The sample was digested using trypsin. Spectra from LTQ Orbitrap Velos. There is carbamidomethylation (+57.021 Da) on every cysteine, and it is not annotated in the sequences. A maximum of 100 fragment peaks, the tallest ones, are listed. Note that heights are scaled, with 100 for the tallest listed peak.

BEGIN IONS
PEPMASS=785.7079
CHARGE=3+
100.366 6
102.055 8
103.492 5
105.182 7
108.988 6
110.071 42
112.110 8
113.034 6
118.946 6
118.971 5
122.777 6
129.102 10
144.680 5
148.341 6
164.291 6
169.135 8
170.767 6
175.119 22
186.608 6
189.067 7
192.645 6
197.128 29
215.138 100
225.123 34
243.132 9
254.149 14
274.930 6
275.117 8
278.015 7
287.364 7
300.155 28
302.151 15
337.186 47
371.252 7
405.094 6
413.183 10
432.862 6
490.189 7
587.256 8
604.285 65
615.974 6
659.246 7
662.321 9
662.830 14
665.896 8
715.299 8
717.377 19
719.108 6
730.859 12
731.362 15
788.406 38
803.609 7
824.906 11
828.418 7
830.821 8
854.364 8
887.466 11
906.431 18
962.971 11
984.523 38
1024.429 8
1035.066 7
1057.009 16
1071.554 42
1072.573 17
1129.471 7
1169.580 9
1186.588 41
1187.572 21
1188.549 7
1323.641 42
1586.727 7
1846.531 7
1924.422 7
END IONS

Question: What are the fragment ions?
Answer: 175.119 is y(1)+ +R, 604.285 is y(5)+, 717.377 is y(6)+ +L, 788.406 is y(7)+ +A, 887.466 is y(8)+ +V, 984.523 is y(9)+ +P, 1071.554 is y(10)+ +S, 1186.588 is y(11)+ +D, 1323.641 is y(12)+ +H, 662.321 is y(12)++, 730.859 is y(13)++ +H, 824.906 is y(15)++ +TS, 906.431 is y(16)++ +Y, 962.971 is y(17)++ +I, 1057.009 is y(19)++ +GM, 243.132 is b(2)+ +EL, 300.155 is b(3)+ +G, 587.256 is y(5)-NH3+, 1169.580 is y(11)-NH3+, 225.123 is b(2)-H2O+, 413.183 is b(4)-H2O+, 102.055 is a(1)+, 215.138 is a(2)+, 169.135 is PV-CO internal, 189.067 is GM internal, 197.128 is PV internal, 302.151 is LGM internal, 110.071 is imm(H), 731.362 is y(13)++ isotope

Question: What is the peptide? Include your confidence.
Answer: ELGMIYTSHHDSPVALPNSMR
Match probability: 99%
Could also be: none close

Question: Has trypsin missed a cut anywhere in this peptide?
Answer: No missed cleavages.

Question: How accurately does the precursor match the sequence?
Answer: The expected m/z is 785.7122, making the error -5.5 ppm.